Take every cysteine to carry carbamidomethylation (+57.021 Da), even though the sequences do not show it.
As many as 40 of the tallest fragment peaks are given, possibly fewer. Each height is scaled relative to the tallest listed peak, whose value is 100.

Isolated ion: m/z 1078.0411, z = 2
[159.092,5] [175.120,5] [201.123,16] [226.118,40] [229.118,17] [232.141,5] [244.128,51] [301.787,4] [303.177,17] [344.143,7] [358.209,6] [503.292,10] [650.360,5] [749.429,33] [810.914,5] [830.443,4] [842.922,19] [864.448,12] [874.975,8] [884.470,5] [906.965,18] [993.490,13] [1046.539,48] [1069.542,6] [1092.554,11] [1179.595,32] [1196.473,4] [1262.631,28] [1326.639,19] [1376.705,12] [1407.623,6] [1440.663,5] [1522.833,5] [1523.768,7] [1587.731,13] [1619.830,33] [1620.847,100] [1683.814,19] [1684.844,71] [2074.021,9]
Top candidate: DLDKPFLM(+15.99)SVEDVFSIAGR - 0.99
PTMs: oxidation on M8; Molecular formula: C96H151N23O31S; Theoretical neutral mass: 2154.0667 Da; Precursor mass error: +0.4 ppm; Bonds covered: 14 of 18; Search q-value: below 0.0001; Taxon: Sordaria macrospora; Precursor neutral mass: 2154.068 Da
Fragment annotation:
ion	m/z
y1	175.120
a2	201.123
b2	229.118
y2	232.141
y3	303.177
b3	344.143
int. PFL	358.209
y5	503.292
y6	650.360
y7	749.429
y8	864.448
y9	993.490
precursor-NH3++	1069.542
y10	1092.554
y11	1179.595
y12-CH4SO	1262.631
y12	1326.639
y15-CH4SO	1619.830
y15	1683.814

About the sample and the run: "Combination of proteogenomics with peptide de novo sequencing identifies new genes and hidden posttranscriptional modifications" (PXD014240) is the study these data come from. The material is from Sordaria macrospora. Recorded for this sample: strain: R19027 (wild type); genotype: wild type; genome: PRJNA391581; material: mycelium; time: 7 days; medium: BMM liquid medium; method: trypsin digestion, pH 8. Digested with trypsin.